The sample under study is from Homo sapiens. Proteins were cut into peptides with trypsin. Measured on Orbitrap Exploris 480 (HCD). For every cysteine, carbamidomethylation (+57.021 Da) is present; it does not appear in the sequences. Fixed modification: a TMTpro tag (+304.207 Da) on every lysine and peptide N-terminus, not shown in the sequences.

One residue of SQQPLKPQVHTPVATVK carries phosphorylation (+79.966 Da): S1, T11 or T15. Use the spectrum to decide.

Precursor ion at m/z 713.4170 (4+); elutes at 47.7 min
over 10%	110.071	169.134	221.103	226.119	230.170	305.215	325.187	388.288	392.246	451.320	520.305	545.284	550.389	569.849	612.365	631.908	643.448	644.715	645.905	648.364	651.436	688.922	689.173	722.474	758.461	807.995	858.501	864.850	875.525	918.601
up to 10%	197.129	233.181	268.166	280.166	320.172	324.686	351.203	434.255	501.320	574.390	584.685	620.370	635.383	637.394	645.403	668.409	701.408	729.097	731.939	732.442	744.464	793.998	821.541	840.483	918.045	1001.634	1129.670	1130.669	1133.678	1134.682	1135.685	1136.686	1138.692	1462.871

The signal assigned to y_3 at 651.436, y_4 at 722.474 and y_6 at 918.601 is compatible with T11 and not with T15. For b_6^2+ at 645.905, b_3 at 648.364 and b_8^2+ at 758.461, T11 gives a match and placement on S1 gives none. The modified site is T11, giving SQQPLKPQVHT[Phospho]PVATVK.

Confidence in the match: 0.99
Fragment assignments: y_1 = 451.32, y_2 = 550.39, y_3 = 651.44, y_4 = 722.47, y_5 = 821.54, y_6 = 918.60, b_1 = 392.25, b_2 = 520.31, b_3 = 648.36, b_5 = 858.50, b_6^2+ = 645.91, b_8^2+ = 758.46, b_9^2+ = 808.00, b_10^3+ = 584.69, y_7-H3PO4 = 1001.63, y_7-H3PO4^2+ = 501.32, y_8-H3PO4 = 1138.69, y_8-H3PO4^2+ = 569.85, y_11-H3PO4 = 1462.87, y_11-H3PO4^2+ = 731.94, b_5-H2O = 840.48, b_6-NH3^2+ = 637.39, b_11-H3PO4^2+ = 918.05, a_3 = 620.37, precursor-H3PO4^4+ = 688.92, PV-CO internal = 169.13, PV internal = 197.13, QP internal = 226.12, PVA internal = 268.17, PQV internal = 325.19, PLK internal = 643.45, Imm-H = 110.07, cleaved tag = 305.22, precursor-H3PO4^4+ M+1 = 689.17, y_11-H3PO4^2+ M+1 = 732.44